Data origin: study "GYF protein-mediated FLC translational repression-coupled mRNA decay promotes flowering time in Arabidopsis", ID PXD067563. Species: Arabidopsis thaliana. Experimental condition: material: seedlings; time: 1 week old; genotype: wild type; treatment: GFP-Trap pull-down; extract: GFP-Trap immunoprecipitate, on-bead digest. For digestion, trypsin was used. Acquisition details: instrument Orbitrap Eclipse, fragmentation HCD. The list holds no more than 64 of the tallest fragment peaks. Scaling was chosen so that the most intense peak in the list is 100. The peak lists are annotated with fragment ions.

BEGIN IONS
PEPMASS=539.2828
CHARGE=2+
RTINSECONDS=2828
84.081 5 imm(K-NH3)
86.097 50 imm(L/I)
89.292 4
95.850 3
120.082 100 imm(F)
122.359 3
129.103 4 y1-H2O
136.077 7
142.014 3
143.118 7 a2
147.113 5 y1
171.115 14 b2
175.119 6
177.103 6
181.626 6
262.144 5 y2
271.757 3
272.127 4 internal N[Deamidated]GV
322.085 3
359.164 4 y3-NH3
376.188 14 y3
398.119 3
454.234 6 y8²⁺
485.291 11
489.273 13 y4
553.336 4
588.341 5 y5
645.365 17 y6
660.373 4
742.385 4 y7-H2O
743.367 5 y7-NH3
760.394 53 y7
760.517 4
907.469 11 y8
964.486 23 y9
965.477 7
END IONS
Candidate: LGFN[Deamidated]GVLNDK (very high, 99%)
Precursor mass error: +0.8 ppm
Matched intensity: 82%
Backbone bonds with an ion: 9 of 9
Precursor neutral mass: 1076.551 Da